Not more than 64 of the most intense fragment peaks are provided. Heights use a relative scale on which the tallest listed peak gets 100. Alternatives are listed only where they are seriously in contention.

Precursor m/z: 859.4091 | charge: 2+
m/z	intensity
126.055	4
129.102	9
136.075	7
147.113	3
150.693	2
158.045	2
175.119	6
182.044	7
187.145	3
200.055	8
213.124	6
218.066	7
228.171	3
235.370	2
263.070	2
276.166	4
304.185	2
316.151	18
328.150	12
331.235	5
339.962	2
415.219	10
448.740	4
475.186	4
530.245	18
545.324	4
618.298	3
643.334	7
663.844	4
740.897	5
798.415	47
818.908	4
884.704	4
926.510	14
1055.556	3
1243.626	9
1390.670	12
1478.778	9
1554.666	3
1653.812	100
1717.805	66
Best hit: [+27.9949]-ALDM[+15.9949]STEKPYYVTR (85%) or something else (15%)
Modifications: formylation on the N-terminus and oxidation on M4 | Error: +0.4 ppm | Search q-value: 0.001 | Species: Flavobacterium johnsoniae | Observed mass: 1716.804 Da | Stretches of unproven order: A1-L2, S5-T6, P9-V12
Ion assignments: 175.119 (y1), 276.166 (y2), 798.415 (y6), 926.510 (y7), 1055.556 (y8), 1243.626 (y10), 1390.670 (y11), 213.124 (b2), 328.150 (b3), 475.186 (b4), 1717.805 (precursor), 136.075 (immonium Y)

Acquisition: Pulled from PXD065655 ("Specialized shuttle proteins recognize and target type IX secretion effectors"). Sample origin: Flavobacterium johnsoniae. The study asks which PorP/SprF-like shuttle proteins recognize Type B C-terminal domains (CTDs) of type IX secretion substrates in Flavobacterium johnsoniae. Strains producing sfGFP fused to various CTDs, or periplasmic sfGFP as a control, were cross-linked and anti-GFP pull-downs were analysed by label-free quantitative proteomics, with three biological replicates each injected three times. Experimental condition: strain: CJ1827 (streptomycin-resistant derivative of ATCC 17061); material: cell lysate; medium: Casitone Yeast Extract (CYE); extract: anti-GFP co-immunoprecipitation after DSSO cross-linking. Digestion of the proteins employed trypsin. The data come from Q Exactive Plus. The peak lists were processed by MaxQuant, which moves fragments of known charge to their 1+ m/z.